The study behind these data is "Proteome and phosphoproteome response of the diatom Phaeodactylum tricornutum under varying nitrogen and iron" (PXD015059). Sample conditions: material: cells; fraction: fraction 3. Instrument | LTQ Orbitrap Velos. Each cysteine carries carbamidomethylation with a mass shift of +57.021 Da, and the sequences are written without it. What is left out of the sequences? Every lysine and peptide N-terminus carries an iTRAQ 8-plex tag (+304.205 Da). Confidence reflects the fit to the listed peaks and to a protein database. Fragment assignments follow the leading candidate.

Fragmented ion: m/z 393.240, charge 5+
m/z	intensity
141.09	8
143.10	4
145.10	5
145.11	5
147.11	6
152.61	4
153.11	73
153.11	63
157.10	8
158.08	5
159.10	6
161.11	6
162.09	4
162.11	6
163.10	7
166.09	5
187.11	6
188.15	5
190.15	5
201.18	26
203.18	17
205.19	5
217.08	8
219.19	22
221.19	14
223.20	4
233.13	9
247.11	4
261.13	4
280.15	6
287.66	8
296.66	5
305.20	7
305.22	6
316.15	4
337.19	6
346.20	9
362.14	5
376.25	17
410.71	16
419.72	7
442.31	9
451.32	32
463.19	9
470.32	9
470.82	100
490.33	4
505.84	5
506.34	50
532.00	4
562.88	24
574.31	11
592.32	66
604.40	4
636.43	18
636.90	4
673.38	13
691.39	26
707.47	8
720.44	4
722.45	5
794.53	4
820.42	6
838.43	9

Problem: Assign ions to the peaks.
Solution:
451.32 → y1 +K
442.31 → y2++ +K
470.82 → y3++ +G
506.34 → y4++ +A
562.88 → y5++ +L
376.25 → b1 +A
592.32 → b3 +TD
691.39 → b4 +V
838.43 → b5 +M[Oxidation]
574.31 → b3-H2O
673.38 → b4-H2O
820.42 → b5-H2O
217.08 → TD internal
233.13 → M[Oxidation]L-CO internal
247.11 → VM[Oxidation] internal
261.13 → M[Oxidation]L internal
316.15 → TDV internal
362.14 → DVM[Oxidation] internal
463.19 → TDVM[Oxidation] internal
490.33 → GK internal
305.22 → tag ion

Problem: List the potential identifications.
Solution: ATDVM[Oxidation]LAGKK (prob. 0.99)